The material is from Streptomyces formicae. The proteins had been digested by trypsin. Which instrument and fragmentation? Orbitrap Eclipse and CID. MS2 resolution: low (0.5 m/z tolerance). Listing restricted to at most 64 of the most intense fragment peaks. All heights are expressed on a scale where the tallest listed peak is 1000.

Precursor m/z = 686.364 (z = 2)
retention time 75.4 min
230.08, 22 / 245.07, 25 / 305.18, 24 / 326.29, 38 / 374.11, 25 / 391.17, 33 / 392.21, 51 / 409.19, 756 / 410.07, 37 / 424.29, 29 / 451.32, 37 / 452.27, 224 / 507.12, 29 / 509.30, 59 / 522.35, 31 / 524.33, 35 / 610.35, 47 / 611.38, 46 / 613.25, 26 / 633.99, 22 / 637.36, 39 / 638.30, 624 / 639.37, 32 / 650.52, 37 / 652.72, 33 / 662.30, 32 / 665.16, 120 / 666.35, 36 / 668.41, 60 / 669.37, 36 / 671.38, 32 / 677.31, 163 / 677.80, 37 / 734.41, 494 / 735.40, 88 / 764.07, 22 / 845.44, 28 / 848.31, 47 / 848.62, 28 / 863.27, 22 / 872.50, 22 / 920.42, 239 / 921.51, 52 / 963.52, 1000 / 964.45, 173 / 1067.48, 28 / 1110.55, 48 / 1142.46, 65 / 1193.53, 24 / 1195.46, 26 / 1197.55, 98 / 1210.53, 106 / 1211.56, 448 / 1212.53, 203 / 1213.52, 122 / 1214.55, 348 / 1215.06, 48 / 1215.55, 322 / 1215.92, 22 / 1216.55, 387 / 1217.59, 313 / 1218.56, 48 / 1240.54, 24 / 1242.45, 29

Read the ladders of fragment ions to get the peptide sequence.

Precursor (2+) at m/z 686.364: neutral mass 1370.713 Da.

y-ion series, C-terminus onward, starting at 19.018 (water plus a proton):
y ion 409.19: +390.17 = a gap (residues unknown)
y ion 524.33: +115.14 = D
y ion 637.36: +113.03 = L/I
y ion 734.41: +97.05 = P
y ion 920.42: +186.01 = a gap that could be W, or A + D, or E + G, or S + V
The whole peptide (MH+) lies 451.30 above the last y ion, matching F with the terminal +304.21

b series read N-terminus first; origin at a proton (1.007):
b1 452.27: +451.26 = F with the terminal +304.21
b2 509.30: +57.03 = G
b3 638.30: +129.00 = E
b4 735.40: +97.10 = P
b6 963.52: +228.12 = a gap that could be D + L/I, or E + V, or M + P, or N + N
b7 1110.55: +147.03 = F
b8 1197.55: +87.00 = S
Delta mass, final b ion to full peptide (MH+ minus water): 156.16 = R

The matching sequence is [TMTpro]-FGEPLDFSR, which has a calculated mass of 1370.716 Da. The steps do not tell L from I, so the letters chosen there are not shown by the ladders.

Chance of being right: 99%
Peak assignments: b6+ (963.52), y3+ (409.19), b3+ (638.30), y6+ (734.41), y8+ (920.42), b1+ (452.27), b6+ isotope (964.45), precursor-H2O++ (677.31), b8+ (1197.55), b4+ (735.40), b2+ (509.30), y8+ isotope (921.51), y3-NH3+ (392.21), b7+ (1110.55), a3+ (610.35), y5+ (637.36), y3+ isotope (410.07), y4+ (524.33), y3-H2O+ (391.17), b3+ isotope (639.37), y4-NH3+ (507.12), a1+ (424.29), y7-H2O+ (845.44), y2-NH3+ (245.07)